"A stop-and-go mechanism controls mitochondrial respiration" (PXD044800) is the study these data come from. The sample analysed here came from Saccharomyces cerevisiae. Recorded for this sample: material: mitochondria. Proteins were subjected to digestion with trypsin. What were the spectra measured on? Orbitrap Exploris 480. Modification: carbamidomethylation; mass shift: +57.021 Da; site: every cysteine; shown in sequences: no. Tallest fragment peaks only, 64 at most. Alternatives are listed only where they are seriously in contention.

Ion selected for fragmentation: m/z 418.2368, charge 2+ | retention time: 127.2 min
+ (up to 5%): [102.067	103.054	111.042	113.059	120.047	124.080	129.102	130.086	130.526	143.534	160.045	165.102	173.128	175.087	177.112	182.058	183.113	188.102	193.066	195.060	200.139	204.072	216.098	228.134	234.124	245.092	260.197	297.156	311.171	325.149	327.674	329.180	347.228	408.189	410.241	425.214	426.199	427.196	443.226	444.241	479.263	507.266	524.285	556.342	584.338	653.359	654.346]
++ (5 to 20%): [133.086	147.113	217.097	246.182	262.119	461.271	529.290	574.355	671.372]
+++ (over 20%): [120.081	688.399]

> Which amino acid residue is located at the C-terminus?
Residue: lysine (K).

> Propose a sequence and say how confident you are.
FNLNTVK, confident, 99%

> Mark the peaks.
imm. F at 120.081; y6 at 688.399; y5 at 574.355; y6-NH3 at 671.372; y1 at 147.113; y4 at 461.271; b2 at 262.119; y2 at 246.182; y3 at 347.228; b2-NH3 at 245.092; y1-H2O at 129.102; y1-NH3 at 130.086; internal NL at 228.134; internal LNT at 329.180; internal LNT-H2O at 311.171; a2 at 234.124; internal NLNT at 443.226; y4-NH3 at 444.241; internal NT at 216.098; internal NL-CO at 200.139; internal NT-CO at 188.102; y5-H2O at 556.342